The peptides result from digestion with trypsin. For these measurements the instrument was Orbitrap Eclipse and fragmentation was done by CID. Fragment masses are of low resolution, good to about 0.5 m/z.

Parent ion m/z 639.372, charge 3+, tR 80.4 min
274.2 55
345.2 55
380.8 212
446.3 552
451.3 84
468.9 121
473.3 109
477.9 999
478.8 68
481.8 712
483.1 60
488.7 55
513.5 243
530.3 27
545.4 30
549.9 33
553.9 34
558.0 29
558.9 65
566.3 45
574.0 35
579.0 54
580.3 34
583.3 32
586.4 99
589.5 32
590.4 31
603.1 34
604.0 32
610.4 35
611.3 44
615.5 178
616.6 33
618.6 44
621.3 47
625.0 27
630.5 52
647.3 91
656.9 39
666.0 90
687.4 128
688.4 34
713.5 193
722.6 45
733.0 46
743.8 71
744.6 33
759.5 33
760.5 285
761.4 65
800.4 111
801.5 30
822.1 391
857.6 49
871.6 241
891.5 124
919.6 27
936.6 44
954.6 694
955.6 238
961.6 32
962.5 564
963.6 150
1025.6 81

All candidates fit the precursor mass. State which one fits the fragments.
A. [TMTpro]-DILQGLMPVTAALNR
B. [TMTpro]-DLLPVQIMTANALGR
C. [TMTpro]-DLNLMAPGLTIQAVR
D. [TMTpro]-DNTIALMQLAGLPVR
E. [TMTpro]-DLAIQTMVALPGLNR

[TMTpro]-DLNLMAPGLTIQAVR (C). b and y ion matches: 2 for A, 3 for B, 16 for C, 1 for D and 2 for E.

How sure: 0.99
What each peak is:
477.9	y9++
481.8	b6++
954.6	y9
962.5	b6
446.3	b5++
822.1	b13++
760.5	b4
513.5	y10++
871.6	b14++
955.6	y9 iso1
380.8	b4++
713.5	b11-H2O++
615.5	b9++
963.6	b6 iso1
687.4	y6
891.5	b5
468.9	y9-H2O++
800.4	y7
473.3	y4
586.4	y5
647.3	b3
666.0	b10++
1025.6	y10
558.9	b8++
761.4	b4 iso1
345.2	y3
274.2	y2
579.0	y11++
857.6	y8
936.6	y9-H2O
688.4	y6 iso1
801.5	y7 iso1
530.3	b7++